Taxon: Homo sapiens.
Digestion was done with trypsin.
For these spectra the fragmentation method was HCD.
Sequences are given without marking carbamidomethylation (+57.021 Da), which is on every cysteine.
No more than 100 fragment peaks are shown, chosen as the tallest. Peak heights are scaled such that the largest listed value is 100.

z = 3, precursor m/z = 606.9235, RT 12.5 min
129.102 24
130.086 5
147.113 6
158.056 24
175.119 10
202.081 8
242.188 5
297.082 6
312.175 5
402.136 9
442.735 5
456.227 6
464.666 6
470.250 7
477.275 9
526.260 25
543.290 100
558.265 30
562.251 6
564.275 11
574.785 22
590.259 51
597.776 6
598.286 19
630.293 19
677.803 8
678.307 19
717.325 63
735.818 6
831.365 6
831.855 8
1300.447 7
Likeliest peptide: (carb)-NSSDQEGNNISSSSGHR
Estimated confidence: 90%
Next best: none close
Chemical formula: C67H107N27O33; Calculated monoisotopic mass: 1817.7525 Da; Mass error: -2.1 ppm; Protein match: MAX gene-associated protein (MGA, Q8IWI9); Residues: 275-291; Protein's organism: Homo sapiens; Observed mass: 1817.749 Da; Residues the ladder does not order: S2-E6, G7-I10, S14-G15
Matched peaks: b1 at 158.056, y1 at 175.119, y2 at 312.175, y4 at 456.227, y11(2+) at 558.265, y6 at 630.293, y13-18(2+) at 677.803, y13-17(2+) at 678.307, y7 at 717.325, y14-17(2+) at 735.818, y16(2+) at 831.365